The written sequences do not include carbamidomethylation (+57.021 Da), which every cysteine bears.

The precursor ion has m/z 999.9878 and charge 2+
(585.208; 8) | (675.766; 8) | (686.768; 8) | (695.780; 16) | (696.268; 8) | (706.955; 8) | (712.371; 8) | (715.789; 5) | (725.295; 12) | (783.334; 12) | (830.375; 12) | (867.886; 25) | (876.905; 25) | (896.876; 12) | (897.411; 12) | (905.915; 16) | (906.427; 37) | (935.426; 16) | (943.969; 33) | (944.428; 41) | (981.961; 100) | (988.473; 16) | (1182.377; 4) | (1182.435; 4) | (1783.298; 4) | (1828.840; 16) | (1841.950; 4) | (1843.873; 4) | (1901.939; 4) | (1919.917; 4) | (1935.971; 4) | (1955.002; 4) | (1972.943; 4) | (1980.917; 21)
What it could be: unidentified
Neutral mass: 1997.961 Da

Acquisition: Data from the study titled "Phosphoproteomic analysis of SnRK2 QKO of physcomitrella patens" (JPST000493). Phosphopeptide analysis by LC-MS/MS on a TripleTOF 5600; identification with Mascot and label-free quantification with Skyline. Sample details: organism: Physcomitrella patens. The proteins underwent trypsin digestion. Measurements were performed with TripleTOF 5600 as the instrument.